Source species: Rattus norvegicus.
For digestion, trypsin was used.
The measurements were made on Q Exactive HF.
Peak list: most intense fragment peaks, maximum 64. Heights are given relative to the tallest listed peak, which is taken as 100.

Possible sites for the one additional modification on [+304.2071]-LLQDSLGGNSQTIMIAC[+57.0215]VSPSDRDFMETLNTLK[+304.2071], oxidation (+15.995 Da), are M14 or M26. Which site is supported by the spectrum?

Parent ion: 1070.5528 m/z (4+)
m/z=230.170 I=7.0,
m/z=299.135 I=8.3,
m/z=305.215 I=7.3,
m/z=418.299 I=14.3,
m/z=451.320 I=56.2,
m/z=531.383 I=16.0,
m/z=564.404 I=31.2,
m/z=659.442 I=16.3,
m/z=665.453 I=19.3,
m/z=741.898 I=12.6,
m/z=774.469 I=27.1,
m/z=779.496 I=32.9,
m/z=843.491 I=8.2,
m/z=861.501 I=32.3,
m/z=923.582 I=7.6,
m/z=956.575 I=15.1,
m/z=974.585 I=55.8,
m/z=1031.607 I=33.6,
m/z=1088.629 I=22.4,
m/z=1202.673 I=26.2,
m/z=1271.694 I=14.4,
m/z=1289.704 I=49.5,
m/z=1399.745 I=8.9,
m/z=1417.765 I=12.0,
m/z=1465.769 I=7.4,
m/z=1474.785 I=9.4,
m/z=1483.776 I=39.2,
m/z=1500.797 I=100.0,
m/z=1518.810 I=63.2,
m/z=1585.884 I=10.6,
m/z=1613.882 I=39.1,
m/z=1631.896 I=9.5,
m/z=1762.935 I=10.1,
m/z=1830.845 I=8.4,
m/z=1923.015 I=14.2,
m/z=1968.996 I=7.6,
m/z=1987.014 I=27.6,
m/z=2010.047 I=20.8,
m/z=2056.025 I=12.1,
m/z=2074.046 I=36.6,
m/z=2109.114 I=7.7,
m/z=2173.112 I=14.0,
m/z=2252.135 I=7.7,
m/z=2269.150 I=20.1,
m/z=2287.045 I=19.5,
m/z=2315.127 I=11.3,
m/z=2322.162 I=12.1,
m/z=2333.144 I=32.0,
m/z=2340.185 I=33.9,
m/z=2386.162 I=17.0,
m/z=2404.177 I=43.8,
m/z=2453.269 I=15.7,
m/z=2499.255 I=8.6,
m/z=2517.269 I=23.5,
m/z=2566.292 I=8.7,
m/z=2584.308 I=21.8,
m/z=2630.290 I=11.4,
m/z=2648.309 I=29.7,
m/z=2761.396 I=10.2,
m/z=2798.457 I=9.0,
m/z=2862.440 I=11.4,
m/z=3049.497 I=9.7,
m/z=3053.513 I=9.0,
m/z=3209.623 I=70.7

The modified site is M26, giving [+304.2071]-LLQDSLGGNSQTIMIAC[+57.0215]VSPSDRDFM[+15.9949]ETLNTLK[+304.2071]. It is M26, and not M14, that fits y15 at 2074.046, y17 at 2333.144 and y18 at 2404.177.

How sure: 99%
Identified fragments: intact tag = 305.22, b1 = 418.30, y1 = 451.32, b2 = 531.38, y2 = 564.40, b3 = 659.44, y3 = 665.45, b4 = 774.47, y4 = 779.50, b5-H2O = 843.49, b5 = 861.50, b6-H2O = 956.58, b6 = 974.59, b7 = 1031.61, b8 = 1088.63, b9 = 1202.67, b10-H2O = 1271.69, b10 = 1289.70, b11-H2O = 1399.75, b11 = 1417.77, b12-H2O = 1500.80, b12 = 1518.81, b13-H2O = 1613.88, b13 = 1631.90, b14 = 1762.94, y14-CH4SO = 1923.02, y14-H2O = 1969.00, y14 = 1987.01, y15-CH4SO = 2010.05, y15-H2O = 2056.03, y15 = 2074.05, y16-CH4SO = 2109.11, y16 = 2173.11, y17-CH4SO = 2269.15, y17-H2O = 2315.13, y17 = 2333.14, y18-CH4SO = 2340.19, y18-H2O = 2386.16, y18 = 2404.18, y19-CH4SO = 2453.27, y19-H2O = 2499.26, y19 = 2517.27, y20-CH4SO = 2584.31, y20-H2O = 2630.29, y20 = 2648.31, y21 = 2761.40, y22-CH4SO = 2798.46, y22 = 2862.44